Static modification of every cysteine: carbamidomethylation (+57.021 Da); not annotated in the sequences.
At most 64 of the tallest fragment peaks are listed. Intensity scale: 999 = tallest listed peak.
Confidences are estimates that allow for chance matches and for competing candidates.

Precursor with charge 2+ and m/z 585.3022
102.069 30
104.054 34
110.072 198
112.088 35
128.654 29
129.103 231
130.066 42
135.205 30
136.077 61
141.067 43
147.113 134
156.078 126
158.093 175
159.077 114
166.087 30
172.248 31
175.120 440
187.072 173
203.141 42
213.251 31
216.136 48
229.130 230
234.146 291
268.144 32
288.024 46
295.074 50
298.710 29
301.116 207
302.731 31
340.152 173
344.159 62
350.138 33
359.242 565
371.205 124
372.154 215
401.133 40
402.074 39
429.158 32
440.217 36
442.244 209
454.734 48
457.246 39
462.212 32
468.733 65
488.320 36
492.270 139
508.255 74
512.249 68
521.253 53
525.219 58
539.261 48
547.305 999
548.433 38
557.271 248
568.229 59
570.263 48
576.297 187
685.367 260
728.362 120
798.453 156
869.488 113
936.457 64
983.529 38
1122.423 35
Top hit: GENALKDAHSK
Probability correct: 0.99
Theoretical neutral mass: 1168.5836 Da | Precursor mass error: +5.3 ppm | Backbone bonds with an ion: 9 of 10 | Protein match: Keratin, type II cytoskeletal 4 (KRT4, P19013) | Species: Homo sapiens
Annotated peaks: 110.07 Imm-H | 129.10 y1-18 | 147.11 y1 | 159.08 a2 | 187.07 b2 | 216.14 y2-18 | 234.15 y2 | 301.12 b3 | 344.16 a4 | 371.21 y3 | 372.15 b4 | 442.24 y4 | 468.73 b9^2+ | 492.27 y9^2+ | 512.25 b10^2+ | 539.26 y5-18 | 557.27 y5 | 576.30 precursor-18^2+ | 685.37 y6 | 728.36 b7 | 798.45 y7 | 869.49 y8 | 936.46 b9 | 983.53 y9

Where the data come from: The sample comes from Homo sapiens. Recorded for this sample: material: saliva; clinical group: healthy; fraction: 5. Proteins were subjected to digestion with trypsin. Fragmentation = HCD.